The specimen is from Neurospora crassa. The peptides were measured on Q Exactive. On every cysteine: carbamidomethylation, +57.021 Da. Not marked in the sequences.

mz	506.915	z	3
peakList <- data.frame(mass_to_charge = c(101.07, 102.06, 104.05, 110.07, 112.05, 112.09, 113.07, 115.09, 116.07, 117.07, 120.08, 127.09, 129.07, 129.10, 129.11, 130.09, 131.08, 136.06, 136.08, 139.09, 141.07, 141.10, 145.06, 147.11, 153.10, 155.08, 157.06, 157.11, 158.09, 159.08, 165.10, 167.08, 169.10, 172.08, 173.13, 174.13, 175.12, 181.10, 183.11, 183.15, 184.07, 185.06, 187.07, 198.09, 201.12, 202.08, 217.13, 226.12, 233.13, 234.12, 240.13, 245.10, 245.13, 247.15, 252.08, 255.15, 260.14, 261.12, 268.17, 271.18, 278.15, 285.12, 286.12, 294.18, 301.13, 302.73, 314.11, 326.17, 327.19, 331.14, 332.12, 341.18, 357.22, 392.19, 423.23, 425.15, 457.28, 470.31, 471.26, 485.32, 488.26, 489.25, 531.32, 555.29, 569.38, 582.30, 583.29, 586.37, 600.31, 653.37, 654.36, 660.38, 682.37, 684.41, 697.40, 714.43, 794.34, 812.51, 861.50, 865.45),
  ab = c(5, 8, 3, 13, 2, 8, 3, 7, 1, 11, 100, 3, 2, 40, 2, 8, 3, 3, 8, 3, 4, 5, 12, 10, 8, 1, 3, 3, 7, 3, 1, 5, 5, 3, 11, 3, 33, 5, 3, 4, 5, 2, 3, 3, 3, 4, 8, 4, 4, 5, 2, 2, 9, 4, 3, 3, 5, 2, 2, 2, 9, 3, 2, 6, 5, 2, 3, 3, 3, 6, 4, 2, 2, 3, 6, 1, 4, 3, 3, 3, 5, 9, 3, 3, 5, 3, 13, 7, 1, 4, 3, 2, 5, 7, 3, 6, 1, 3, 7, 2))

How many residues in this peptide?
It has 14 residues.

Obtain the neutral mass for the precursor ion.
1517.723 Da, obtained as 3 × (m/z − 1.00728).

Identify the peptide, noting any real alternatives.
* SGGSASLFQTLS[+79.9663]RK - 90%
* SGGSASLFQT[+79.9663]LSRK - 10%

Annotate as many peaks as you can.
Q immonium (101.07), R-NH3 immonium (112.09), a2 (117.07), F immonium (120.08), y1-H2O (129.10), R immonium (129.11), y1-NH3 (130.09), b2 (145.06), y1 (147.11), b3-H2O (184.07), b3 (202.08), y4-H3PO4 (485.32), y9-H3PO4 2+ (531.32), y4 (583.29), y5-H3PO4 (586.37), y6-H3PO4 (714.43), y7-H3PO4 (861.50)

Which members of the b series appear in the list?
b2 and b3.

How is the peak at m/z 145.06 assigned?
The peak at m/z 145.06 comes from b2, that is, the first 2 residues (SG), charge 1+.

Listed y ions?
y1 and y4.